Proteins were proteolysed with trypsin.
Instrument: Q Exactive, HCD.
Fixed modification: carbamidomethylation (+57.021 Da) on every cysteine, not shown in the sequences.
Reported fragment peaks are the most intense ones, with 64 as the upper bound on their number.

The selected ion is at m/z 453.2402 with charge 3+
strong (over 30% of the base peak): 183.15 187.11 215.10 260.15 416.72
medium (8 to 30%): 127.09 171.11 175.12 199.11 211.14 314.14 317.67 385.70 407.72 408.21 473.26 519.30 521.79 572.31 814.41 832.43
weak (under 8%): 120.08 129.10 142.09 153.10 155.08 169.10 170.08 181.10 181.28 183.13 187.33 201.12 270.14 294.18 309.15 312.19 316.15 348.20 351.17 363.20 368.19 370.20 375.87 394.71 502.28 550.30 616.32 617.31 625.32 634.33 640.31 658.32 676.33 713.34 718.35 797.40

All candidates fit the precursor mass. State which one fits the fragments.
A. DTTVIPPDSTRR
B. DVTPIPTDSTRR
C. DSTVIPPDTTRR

B

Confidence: almost certain, 99%
Annotated peaks: 175.12 -> y(1), 519.30 -> y(4), 260.15 -> y(4)^2+, 634.33 -> y(5), 317.67 -> y(5)^2+, 368.19 -> y(6)^2+, 832.43 -> y(7), 416.72 -> y(7)^2+, 473.26 -> y(8)^2+, 521.79 -> y(9)^2+, 348.20 -> y(9)^3+, 572.31 -> y(10)^2+, 215.10 -> b(2), 316.15 -> b(3), 502.28 -> y(4)-NH3, 616.32 -> y(5)-H2O, 617.31 -> y(5)-NH3, 309.15 -> y(5)-NH3^2+, 718.35 -> y(6)-NH3, 407.72 -> y(7)-H2O^2+, 187.11 -> a(2), 171.11 -> int(TP-CO), 181.10 -> int(TP-H2O), 183.15 -> int(PI-CO), 199.11 -> int(TP), 201.12 -> int(VT), 211.14 -> int(PI), 294.18 -> int(TPI-H2O), 312.19 -> int(TPI), 314.14 -> int(PTD), 658.32 -> int(PTDSTR)